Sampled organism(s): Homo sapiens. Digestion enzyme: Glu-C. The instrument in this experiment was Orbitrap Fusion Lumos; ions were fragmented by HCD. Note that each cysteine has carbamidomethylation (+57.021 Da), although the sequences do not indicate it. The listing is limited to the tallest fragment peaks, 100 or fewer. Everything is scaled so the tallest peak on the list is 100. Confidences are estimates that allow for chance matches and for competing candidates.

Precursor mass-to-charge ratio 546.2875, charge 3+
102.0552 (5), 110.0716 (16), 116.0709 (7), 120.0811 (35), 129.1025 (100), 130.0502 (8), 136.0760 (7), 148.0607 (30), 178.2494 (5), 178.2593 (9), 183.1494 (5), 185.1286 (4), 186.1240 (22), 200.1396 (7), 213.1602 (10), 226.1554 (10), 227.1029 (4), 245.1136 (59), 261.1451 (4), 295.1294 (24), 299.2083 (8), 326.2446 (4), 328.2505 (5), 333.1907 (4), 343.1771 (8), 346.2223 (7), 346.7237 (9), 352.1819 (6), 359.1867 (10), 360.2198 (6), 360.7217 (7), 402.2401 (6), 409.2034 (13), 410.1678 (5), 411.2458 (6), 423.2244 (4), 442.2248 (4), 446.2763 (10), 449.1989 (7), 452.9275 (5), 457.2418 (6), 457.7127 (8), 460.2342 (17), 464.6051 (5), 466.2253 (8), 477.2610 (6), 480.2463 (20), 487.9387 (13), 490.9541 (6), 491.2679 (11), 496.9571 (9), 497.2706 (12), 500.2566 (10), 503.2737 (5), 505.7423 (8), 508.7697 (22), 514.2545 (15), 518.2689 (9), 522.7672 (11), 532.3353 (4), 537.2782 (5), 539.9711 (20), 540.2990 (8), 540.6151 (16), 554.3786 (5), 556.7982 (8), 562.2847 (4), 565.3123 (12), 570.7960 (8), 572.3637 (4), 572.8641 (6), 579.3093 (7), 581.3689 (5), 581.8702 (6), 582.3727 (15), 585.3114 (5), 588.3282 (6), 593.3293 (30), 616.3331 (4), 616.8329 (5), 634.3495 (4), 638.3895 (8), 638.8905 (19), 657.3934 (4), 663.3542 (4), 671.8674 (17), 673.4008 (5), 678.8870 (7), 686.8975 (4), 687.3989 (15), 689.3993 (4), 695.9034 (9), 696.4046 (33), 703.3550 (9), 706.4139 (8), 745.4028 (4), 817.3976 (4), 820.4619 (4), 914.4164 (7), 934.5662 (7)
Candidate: RAMTKDNNLLGKFE [near certain, 99%]
Mods: none
Elemental formula: C70H117N21O22S
Mass error: +0.2 ppm
Matched intensity: 35%
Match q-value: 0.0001
Species: Homo sapiens
Observed mass: 1635.841 Da
Assignments:
148.06  y1+
295.13  y2+
423.22  y3+
480.25  y4+
593.33  y5+
706.41  y6+
820.46  y7+
359.19  b3+
460.23  b4+
588.33  b5+
703.36  b6+
352.18  b6++
817.40  b7+
409.20  b7++
466.23  b8++
522.77  b9++
579.31  b10++
671.87  b12++
745.40  b13++
130.05  y1-H2O+
442.22  b4-H2O+
343.18  b6-H2O++
914.42  b8-NH3+
457.71  b8-NH3++
514.25  b9-NH3++
570.80  b10-NH3++
663.35  b12-NH3++
540.62  precursor-NH3+++
299.21  int. LGK
333.19  int. GKF
446.28  int. LGKF
102.06  imm E
120.08  imm F